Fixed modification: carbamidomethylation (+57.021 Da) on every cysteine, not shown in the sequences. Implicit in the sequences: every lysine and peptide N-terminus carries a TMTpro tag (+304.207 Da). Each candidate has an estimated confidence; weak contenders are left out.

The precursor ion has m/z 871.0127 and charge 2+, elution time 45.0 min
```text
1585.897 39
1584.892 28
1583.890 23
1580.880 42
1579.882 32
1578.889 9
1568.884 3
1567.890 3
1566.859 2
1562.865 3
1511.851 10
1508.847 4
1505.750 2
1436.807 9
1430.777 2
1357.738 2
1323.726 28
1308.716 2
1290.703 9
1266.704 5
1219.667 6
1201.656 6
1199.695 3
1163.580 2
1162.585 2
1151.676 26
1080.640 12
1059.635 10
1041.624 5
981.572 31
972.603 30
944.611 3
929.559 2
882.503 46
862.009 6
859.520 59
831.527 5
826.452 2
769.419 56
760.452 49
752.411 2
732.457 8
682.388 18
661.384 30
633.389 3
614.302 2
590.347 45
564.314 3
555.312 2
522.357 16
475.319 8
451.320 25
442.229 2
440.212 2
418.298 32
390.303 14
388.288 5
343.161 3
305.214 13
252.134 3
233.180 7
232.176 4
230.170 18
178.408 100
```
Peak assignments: 305.214 [whole tag], 343.161 [internal-GDAV], 390.303 [a1], 418.298 [b1], 451.320 [y1], 475.319 [b2], 522.357 [y2], 590.347 [b3], 633.389 [a4], 661.384 [b4], 682.388 [y3], 732.457 [a5], 760.452 [b5], 769.419 [y4], 831.527 [a6], 859.520 [b6], 862.009 [precursor-18^2], 882.503 [y5], 944.611 [a7], 972.603 [b7], 981.572 [y6], 1041.624 [b8-18], 1059.635 [b8], 1080.640 [y7], 1151.676 [y8], 1201.656 [b9-18], 1219.667 [b9], 1266.704 [y9], 1290.703 [b10], 1323.726 [y10]
Top hit: IGDAVVISCAK
P(correct): 0.99
Elemental formula: C64[13C]14H135N15[15N]4O22S
Calculated monoisotopic mass: 1740.0101 Da
Explained intensity: 62%
Protein match: Proliferating cell nuclear antigen (PCNA, P12004)
Location: 154-164
Organism: Homo sapiens
Precursor neutral mass: 1740.011 Da
Specificity: one end was not made by the enzyme
Order taken from the database: none

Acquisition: Sample organism: Homo sapiens. Sample details: strain: HCT116; material: cell lysate; extract: soluble fraction after 48-58 °C heat gradient; multiplexed treatments: water control, O-acetyl-ADP-ribose, ADP-ribose, nicotinamide, NAD, AMP (1 mM each). Proteins were subjected to digestion with trypsin. Instrument: Orbitrap Fusion Lumos; fragmentation: HCD.